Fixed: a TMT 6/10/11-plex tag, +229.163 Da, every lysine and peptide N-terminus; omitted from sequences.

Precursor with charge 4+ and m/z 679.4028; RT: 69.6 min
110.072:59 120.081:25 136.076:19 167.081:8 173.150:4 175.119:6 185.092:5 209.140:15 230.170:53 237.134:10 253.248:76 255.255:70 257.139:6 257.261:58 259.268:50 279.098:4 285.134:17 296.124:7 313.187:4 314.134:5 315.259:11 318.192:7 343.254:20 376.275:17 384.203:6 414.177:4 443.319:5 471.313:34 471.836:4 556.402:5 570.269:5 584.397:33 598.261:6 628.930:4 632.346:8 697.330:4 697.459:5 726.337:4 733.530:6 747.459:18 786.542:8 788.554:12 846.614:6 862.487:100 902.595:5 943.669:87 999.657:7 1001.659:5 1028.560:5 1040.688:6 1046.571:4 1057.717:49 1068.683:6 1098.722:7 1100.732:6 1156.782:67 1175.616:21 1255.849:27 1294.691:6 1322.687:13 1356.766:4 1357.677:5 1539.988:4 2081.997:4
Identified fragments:
mz,ion
376.275,y1 +K
733.530,y2 +K
846.614,y3 +L
943.669,y4 +P
1057.717,y5 +N
1156.782,y6 +V
1255.849,y7 +V
1539.988,y9 +FH
343.254,b1 +L
471.313,b2 +Q
584.397,b3 +L
747.459,b4 +Y
862.487,b5 +D
1046.571,b7 +PS
1175.616,b8 +E
1322.687,b9 +F
1040.688,y5-NH3
1028.560,b7-H2O
315.259,a1
443.319,a2
556.402,a3
1294.691,a9
167.081,int. PS-H2O
185.092,int. PS
209.140,int. HV-CO
237.134,int. HV
257.139,int. FH-CO
279.098,int. YD
285.134,int. FH
296.124,int. PSE-H2O
313.187,int. VVN
314.134,int. PSE
384.203,int. FHV
414.177,int. EFH
598.261,int. PSEFH
697.330,int. PSEFHV
110.072,imm(H)
120.081,imm(F)
136.076,imm(Y)
230.170,tag ion
Top hit: LQLYDPSEFHVVNPLKK 0.99
Error: +1.7 ppm; Share of listed intensity explained: 68%; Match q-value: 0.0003; Source protein: Amine oxidase (KIW84_053182, A0A9D4WPS3); Residues: 577-593; Precursor neutral mass: 2713.582 Da; Order not fixed by the main ion series: P6-S7

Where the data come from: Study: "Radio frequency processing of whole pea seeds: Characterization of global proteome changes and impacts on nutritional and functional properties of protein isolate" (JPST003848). Species: Lathyrus oleraceus subsp. oleraceus. The sample: material: seed protein isolate. Cleaved with trypsin. The peptides were measured on Q Exactive.